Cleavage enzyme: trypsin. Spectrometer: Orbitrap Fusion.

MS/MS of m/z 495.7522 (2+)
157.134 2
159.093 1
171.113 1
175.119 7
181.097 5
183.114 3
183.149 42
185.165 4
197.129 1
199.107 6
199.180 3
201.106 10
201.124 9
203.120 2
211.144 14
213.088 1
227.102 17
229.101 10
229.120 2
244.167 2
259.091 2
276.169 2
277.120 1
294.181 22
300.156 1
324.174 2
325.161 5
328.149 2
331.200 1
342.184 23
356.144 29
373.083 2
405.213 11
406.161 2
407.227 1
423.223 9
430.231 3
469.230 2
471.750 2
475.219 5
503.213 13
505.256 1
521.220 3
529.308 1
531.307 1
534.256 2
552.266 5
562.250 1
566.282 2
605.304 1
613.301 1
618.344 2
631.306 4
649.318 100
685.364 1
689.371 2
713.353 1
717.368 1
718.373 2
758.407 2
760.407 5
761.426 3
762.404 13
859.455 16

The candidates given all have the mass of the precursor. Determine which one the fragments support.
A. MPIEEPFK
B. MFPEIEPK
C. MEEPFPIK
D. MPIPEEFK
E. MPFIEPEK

D (MPIPEEFK). Per candidate, the matched b and y ions number 8 for A, 3 for B, 2 for C, 10 for D and 4 for E.

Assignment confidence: near certain, 99%
Interpreted peaks:
294.181 y2
423.223 y3
552.266 y4
649.318 y5
325.161 y5++
762.404 y6
859.455 y7
430.231 y7++
229.101 b2
342.184 b3
276.169 y2-H2O
405.213 y3-H2O
534.256 y4-H2O
631.306 y5-H2O
324.174 b3-H2O
201.106 a2
183.149 internal-PI-CO
199.107 internal-PE-CO
211.144 internal-PI
227.102 internal-PE
259.091 internal-EE
277.120 internal-EF
356.144 internal-PEE
406.161 internal-EEF
469.230 internal-IPEE
503.213 internal-PEEF
566.282 internal-PIPEE
713.353 internal-PIPEEF